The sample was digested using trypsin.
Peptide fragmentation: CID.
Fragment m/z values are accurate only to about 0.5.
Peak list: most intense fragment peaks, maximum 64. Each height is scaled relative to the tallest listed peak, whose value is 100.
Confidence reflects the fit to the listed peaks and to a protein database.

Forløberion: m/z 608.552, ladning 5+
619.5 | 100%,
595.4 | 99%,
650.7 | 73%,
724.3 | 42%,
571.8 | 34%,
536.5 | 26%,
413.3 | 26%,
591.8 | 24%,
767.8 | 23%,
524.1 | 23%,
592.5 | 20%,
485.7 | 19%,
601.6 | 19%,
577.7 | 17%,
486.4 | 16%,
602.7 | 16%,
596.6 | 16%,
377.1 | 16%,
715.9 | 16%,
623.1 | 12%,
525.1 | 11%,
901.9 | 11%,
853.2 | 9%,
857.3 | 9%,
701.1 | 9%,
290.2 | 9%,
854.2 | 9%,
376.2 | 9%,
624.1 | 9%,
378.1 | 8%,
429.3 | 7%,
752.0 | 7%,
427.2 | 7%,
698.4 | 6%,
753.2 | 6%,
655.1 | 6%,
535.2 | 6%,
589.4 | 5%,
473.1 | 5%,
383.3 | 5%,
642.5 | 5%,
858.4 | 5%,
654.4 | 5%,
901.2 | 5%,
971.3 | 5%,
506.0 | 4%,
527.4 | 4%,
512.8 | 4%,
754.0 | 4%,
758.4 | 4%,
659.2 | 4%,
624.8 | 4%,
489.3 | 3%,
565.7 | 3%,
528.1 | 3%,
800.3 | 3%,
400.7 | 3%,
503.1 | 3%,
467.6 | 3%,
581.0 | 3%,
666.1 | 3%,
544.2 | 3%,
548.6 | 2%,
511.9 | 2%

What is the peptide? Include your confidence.
(tmt)-ERNDLIVFLADQSAPYFK(tmt)PK(tmt)
Certainty: high, 99%

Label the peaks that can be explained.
{"y6^2+": 619.5, "b6^2+": 485.7, "b14^2+": 901.9, "b5 or b13-18^2+": 857.3, "b10^2+": 701.1, "y1": 376.2, "b11^2+": 758.4}

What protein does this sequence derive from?
T-cell immunomodulatory protein (Itfg1, Q99KW9), residues 68 to 87.

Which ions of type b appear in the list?
b6, b10, b11 and b14.